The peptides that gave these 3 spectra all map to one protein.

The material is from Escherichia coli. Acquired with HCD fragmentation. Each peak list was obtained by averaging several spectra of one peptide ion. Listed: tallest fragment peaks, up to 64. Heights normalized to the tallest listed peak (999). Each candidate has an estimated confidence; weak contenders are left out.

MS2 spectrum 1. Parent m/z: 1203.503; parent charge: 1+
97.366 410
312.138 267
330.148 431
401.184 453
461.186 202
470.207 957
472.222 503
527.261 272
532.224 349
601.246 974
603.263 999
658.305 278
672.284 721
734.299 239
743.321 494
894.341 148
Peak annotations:
330.148 b(3)
401.184 int. PTMA
461.186 b(4)
470.207 y(3)
472.222 int. PTMAA
532.224 b(5)
601.246 y(4)
603.263 b(6)
672.284 y(5)
734.299 b(7)
743.321 y(6)
894.341 b(8)
Assignment: MPTMAAMC(cam)YK
Estimated confidence: 0.99
Other possibilities: none in contention

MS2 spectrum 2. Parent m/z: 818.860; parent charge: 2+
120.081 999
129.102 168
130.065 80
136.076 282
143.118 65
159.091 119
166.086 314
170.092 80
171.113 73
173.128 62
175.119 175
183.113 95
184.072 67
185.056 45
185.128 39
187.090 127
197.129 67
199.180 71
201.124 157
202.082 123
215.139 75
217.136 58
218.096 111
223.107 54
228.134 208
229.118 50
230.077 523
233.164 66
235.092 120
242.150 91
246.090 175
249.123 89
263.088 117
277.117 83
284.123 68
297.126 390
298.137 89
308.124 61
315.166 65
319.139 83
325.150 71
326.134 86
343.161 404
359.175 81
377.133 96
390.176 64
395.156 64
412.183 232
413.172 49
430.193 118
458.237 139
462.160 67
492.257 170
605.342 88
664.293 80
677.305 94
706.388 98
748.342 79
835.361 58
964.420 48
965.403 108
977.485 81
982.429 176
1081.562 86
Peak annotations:
120.081 immonium F
136.076 immonium Y
166.086 y(1)
173.128 int. LS-CO
183.113 int. LS-H2O
201.124 int. LS
202.082 a(2)
218.096 int. NM-CO
228.134 int. LN
229.118 int. DL
230.077 b(2)
235.092 int. MM-CO
246.090 int. NM
263.088 int. MM
297.126 y(2)
315.166 a(3)
319.139 int. GNF
325.150 b(3)-H2O
326.134 b(3)-NH3
343.161 b(3)
359.175 int. LNM
377.133 int. NMM
390.176 int. AGNF
412.183 b(4)-H2O
430.193 b(4)
664.293 b(6)
835.361 b(8)
964.420 b(9)-H2O
965.403 b(9)-NH3
982.429 b(9)
Assignment: NDLSYAGNFLNMMF
Estimated confidence: 0.99
Other possibilities: none in contention

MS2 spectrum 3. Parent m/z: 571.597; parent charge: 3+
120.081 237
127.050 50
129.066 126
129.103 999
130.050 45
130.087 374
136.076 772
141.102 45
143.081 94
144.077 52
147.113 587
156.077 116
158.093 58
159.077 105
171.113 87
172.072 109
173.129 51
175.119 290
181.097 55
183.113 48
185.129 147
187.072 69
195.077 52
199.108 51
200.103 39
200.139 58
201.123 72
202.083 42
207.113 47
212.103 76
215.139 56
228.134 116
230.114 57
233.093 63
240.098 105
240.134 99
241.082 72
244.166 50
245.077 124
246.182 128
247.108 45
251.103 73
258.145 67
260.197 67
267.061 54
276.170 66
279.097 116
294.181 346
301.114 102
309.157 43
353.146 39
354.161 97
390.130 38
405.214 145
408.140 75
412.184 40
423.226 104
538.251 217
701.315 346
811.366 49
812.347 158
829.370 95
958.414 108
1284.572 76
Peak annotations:
120.081 immonium F
129.103 y(1)-H2O
130.087 y(1)-NH3
136.076 immonium Y
144.077 a(2)
147.113 y(1)
159.077 int. GE-CO
171.113 int. PT-CO
172.072 b(2)
181.097 int. PT-H2O
187.072 int. GE
199.108 int. PT
212.103 int. TQ-H2O
230.114 int. TQ
240.134 int. EK-H2O
245.077 int. DE
251.103 int. YD-CO
258.145 int. EK
276.170 y(2)-H2O
279.097 int. YD
294.181 y(2)
301.114 b(3)
390.130 int. YDE-H2O
405.214 y(3)-H2O
408.140 int. YDE
412.184 b(4)-NH3
423.226 y(3)
538.251 y(4)
701.315 y(5)
811.366 y(6)-H2O
812.347 y(6)-NH3
829.370 y(6)
958.414 y(7)
1284.572 y(10)
Assignment: NGEKPTQEQYDEFK
Estimated confidence: 0.99
Other possibilities: none in contention

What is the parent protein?
Citrate synthase (gltA, P0ABH7).

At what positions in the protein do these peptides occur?
NGEKPTQEQYDEFK (92-105), MPTMAAMCYK (169-178), NDLSYAGNFLNMMF (190-203).

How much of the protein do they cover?
9%, that is 38 of 427 residues.